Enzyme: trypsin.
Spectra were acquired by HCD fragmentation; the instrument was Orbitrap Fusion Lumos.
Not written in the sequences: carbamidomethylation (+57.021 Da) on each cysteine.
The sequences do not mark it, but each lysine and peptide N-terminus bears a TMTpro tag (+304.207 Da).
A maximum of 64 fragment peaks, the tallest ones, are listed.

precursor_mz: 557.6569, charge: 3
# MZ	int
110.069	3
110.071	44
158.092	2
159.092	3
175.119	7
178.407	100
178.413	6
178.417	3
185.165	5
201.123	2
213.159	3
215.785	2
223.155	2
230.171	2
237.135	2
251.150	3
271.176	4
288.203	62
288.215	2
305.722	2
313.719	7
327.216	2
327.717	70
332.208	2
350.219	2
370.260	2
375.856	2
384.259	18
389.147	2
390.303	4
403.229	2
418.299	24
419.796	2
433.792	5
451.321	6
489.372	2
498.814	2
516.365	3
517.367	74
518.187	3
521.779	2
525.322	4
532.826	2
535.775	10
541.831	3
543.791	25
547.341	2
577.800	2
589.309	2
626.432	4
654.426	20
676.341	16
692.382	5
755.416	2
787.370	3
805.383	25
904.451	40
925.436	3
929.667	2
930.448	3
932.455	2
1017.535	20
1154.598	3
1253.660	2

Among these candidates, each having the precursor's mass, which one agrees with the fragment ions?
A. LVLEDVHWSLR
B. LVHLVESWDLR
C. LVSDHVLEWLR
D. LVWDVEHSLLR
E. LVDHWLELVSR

Pick B, LVHLVESWDLR. Compare the matched b and y ions: 8 for A, 19 for B, 8 for C, 8 for D and 6 for E.

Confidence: high, 99%
Ions assigned: 175.119 is y1; 288.203 is y2; 403.229 is y3; 589.309 is y4; 676.341 is y5; 805.383 is y6; 904.451 is y7; 1017.535 is y8; 1154.598 is y9; 577.800 is y9 2+; 1253.660 is y10; 418.299 is b1; 517.367 is b2; 654.426 is b3; 327.717 is b3 2+; 384.259 is b4 2+; 433.792 is b5 2+; 541.831 is b7 2+; 692.382 is b9 2+; 158.092 is y1-NH3; 271.176 is y2-NH3; 787.370 is y6-H2O; 532.826 is b7-H2O 2+; 390.303 is a1; 489.372 is a2; 626.432 is a3; 185.165 is internal LV-CO; 213.159 is internal LV; 223.155 is internal HL-CO; 237.135 is internal VH; 251.150 is internal HL; 350.219 is internal VHL; 389.147 is internal SWD; 518.187 is internal ESWD; 110.071 is Imm-H; 159.092 is Imm-W